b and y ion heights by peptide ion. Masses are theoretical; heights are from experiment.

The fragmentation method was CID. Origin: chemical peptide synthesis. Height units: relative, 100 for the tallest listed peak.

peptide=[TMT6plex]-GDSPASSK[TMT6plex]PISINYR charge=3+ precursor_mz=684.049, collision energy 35
287.192	3	b1
338.182	2	y2
402.219	45	b2
452.225	4	y3
489.251	10	b3
565.309	6	y4
586.303	10	b4
594.835	55	b8^2
610.372	8	y8^2
643.361	5	b9^2
652.341	16	y5
653.888	10	y9^2
657.341	8	b5
697.404	8	y10^2
699.903	17	b10^2
732.922	2	y11^2
743.419	16	b11^2
744.373	6	b6
765.425	3	y6
781.449	22	y12^2
799.961	12	b12^2
824.965	100	y13^2
831.405	3	b7
856.983	33	b13^2
862.478	45	y7
882.478	5	y14^2
938.514	21	b14^2
1188.662	1	b8
1219.736	1	y8

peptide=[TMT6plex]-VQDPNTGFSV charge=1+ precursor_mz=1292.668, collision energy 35
457.297	10	b2
572.324	100	b3
669.377	2	b4
721.352	6	y7
783.420	6	b5
884.468	5	b6
941.489	5	b7
1088.557	8	b8
1175.589	3	b9

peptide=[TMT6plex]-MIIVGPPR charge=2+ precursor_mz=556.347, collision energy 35
175.119	6	y1
272.172	2	y2
361.211	52	b1
369.224	11	y3
426.246	35	y4
474.295	61	b2
525.314	36	y5
587.379	78	b3
638.398	52	y6
686.447	65	b4
743.469	100	b5
751.482	74	y7
840.521	4	b6
937.574	4	b7

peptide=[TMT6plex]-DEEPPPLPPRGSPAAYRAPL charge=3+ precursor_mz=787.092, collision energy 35
345.197	6	b1
474.240	10	b2
603.282	34	b3
619.356	1	y5
676.875	8	y13^2
679.369	3	b10^2
690.393	1	y6
700.335	6	b4
707.880	2	b11^2
751.396	7	b12^2
830.470	5	y16^2
835.441	3	b14^2
858.483	4	y8
870.960	10	b15^2
878.996	100	y17^2
894.441	1	b6
943.518	7	y18^2
945.515	1	y9
952.491	5	b16^2
1002.537	5	y10
1007.525	13	b7
1066.060	3	b18^2
1104.578	2	b8

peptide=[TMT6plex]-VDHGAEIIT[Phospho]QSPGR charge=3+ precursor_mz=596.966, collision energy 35
175.119	2	y1
232.140	2	y2
291.166	4	b3^2
319.677	13	b4^2
329.239	21	b1
355.195	16	b5^2
416.225	34	y4
419.695	100	y7^2
444.266	9	b2
476.258	61	b7^2
532.801	22	b8^2
540.758	4	y9^2
544.284	21	y5
576.276	52	y10^2
581.324	36	b3
604.787	1	y11^2
623.308	3	b9^2
638.346	35	b4
673.317	9	y12^2
687.337	9	b10^2
709.383	8	b5
725.298	16	y6
730.830	12	y13^2
779.379	2	b12^2
807.890	8	b13^2
838.426	22	b6
951.510	11	b7
1064.594	2	b8
1080.509	2	y9

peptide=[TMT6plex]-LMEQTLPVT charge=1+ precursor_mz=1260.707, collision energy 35
474.295	8	b2
603.337	18	b3
731.396	24	b4
787.420	1	y7
832.444	57	b5
918.460	33	y8
945.528	100	b6
1042.580	5	b7
1141.649	16	b8

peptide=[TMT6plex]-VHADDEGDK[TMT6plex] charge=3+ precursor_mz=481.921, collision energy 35
233.652	13	b2^2
246.155	2	y2^2
269.171	7	b3^2
326.684	40	b4^2
329.239	7	b1
339.187	1	y4^2
376.276	54	y1
384.198	100	b5^2
396.700	2	y5^2
448.719	68	b6^2
454.214	12	y6^2
466.298	31	b2
477.230	1	b7^2
489.733	2	y7^2
491.303	29	y2
534.743	43	b8^2
537.335	9	b3
548.324	90	y3
558.262	2	y8^2
652.362	14	b4
677.367	21	y4
767.389	6	b5
792.394	12	y5
907.421	4	y6